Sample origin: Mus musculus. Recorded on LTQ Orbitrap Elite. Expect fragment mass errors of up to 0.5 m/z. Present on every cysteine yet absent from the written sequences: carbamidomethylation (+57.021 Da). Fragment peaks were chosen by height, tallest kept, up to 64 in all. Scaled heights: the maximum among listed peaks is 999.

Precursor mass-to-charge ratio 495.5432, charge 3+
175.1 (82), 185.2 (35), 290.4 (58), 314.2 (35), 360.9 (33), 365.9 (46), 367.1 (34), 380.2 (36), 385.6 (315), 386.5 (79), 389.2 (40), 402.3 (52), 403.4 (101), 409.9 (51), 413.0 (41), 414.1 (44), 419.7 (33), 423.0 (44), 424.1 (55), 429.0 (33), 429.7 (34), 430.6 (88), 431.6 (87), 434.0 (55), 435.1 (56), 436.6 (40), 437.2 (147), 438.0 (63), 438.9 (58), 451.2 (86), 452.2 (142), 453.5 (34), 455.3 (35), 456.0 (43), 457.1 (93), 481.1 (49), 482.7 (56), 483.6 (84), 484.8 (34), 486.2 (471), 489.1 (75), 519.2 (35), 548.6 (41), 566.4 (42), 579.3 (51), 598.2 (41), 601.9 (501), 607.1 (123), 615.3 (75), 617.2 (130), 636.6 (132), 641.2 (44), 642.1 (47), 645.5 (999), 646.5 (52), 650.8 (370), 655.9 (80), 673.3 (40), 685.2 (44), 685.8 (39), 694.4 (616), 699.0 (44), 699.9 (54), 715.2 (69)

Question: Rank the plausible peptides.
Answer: PSANREDFS[+79.9663]PER
Probability: 0.99
Lower-ranked matches: -

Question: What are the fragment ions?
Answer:
175.1	y1
185.2	b2
385.6	b7++
601.9	y10-H3PO4++
607.1	b11-H3PO4++ or y9-NH3++
617.2	y5-H3PO4
645.5	y11-H3PO4++
650.8	y10++
655.9	b11++
694.4	y11++
715.2	y5

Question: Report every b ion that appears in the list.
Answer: b2, b7 and b11.